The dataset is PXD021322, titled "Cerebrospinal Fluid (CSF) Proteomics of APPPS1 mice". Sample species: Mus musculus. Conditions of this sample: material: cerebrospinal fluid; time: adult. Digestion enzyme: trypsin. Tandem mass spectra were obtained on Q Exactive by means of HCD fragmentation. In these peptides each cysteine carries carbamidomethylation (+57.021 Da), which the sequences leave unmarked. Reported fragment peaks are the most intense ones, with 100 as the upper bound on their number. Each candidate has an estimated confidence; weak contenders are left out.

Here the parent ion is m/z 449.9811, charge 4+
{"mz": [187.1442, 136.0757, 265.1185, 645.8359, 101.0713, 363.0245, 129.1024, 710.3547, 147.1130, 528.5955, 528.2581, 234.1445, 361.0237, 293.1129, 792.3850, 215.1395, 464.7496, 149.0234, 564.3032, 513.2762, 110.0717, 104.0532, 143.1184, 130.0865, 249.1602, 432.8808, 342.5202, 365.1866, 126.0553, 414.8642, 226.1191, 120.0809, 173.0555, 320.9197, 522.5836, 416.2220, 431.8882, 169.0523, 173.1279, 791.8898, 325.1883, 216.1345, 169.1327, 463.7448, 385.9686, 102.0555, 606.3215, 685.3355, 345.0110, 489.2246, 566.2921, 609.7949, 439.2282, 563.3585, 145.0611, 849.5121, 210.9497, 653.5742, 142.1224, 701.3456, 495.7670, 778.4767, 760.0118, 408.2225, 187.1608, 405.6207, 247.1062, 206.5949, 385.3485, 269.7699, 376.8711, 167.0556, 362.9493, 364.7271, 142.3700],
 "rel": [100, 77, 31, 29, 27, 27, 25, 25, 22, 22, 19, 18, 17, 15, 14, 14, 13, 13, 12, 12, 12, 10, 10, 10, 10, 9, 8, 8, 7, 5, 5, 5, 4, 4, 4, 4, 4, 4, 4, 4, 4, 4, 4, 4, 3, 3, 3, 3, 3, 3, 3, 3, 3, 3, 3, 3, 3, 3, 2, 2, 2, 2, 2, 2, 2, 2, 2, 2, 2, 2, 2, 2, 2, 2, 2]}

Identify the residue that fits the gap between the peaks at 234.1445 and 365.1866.
The match is methionine (M): gap 131.0421, residue mass 131.0405.

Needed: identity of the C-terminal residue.
Lysine, K.

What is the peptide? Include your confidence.
TIYEYHRVELQMSK [very strong, 99%]

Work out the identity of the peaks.
a2+ at 187.1442; Imm-Y at 136.0757; internal-YE-CO at 265.1185; y10++ at 645.8359; Imm-Q at 101.0713; y1-H2O+ at 129.1024; y11++ at 710.3547; y1+ at 147.1130; y12+++ iso1 at 528.5955; y12+++ at 528.2581; y2+ at 234.1445; internal-YE at 293.1129; b2+ at 215.1395; y9++ at 564.3032; Imm-H at 110.0717; Imm-M at 104.0532; y1-NH3+ at 130.0865; y3+ at 365.1866; y12++ at 791.8898; y2-H2O+ at 216.1345; Imm-E at 102.0555; y5+ at 606.3215; y11-H2O++ at 701.3456; y8++ at 495.7670